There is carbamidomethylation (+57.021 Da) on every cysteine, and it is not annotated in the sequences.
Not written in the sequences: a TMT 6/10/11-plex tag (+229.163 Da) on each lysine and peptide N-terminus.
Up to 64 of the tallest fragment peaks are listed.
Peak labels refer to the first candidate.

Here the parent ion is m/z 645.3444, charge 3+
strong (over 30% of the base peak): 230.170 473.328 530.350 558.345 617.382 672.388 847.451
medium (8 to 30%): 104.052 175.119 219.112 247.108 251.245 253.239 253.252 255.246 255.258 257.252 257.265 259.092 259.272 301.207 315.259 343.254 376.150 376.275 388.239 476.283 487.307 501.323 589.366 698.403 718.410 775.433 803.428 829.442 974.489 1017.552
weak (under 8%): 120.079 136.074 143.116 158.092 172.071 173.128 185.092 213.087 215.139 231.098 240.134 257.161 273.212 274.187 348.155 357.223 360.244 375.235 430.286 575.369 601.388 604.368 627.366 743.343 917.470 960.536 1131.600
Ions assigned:
y1 175.119
y2 274.187
y3 375.235
y4 476.283
y5 589.366
y6 718.410
y7 847.451
y8 960.536
y9 1017.552
y10 1131.600
b1 301.207
b2 388.239
b3 501.323
b4 558.345
b5 672.388
b6 803.428
b7 917.470
b8 974.489
y1-NH3 158.092
y2-NH3 257.161
y3-H2O 357.223
y7-H2O 829.442
a1 273.212
a2 360.244
a3 473.328
a4 530.350
a6 775.433
int GN 172.071
int IT 215.139
int EE-CO 231.098
int EE 259.092
immonium M 104.052
tag ion 230.170
Likeliest peptide: ASIGNMNGIEEITTVR (0.99)
Formula: C78[13C]4H141N22[15N]O28S | Mass error: -1.4 ppm | Explained intensity: 62% | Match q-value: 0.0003 | Source protein: VWFD domain-containing protein (MGAL_10B092382A, A0A8B6HNF8) | Residues: 1478-1493 | Organism: Mytilus galloprovincialis | Residues the ladder does not order: none

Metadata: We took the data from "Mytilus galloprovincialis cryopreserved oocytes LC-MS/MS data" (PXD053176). Origin (species): Mytilus galloprovincialis. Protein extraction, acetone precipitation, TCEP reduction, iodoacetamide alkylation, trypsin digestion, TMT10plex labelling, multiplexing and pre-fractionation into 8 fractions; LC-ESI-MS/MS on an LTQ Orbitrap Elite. The sample: material: oocytes; multiplexed conditions: seawater control, DMSO 1.5 M, ethylene glycol 1.5 M, each cryoprotectant with flash freezing or monitored slow freezing; fraction: 4. Proteins were digested with trypsin. Run on LTQ Orbitrap Elite.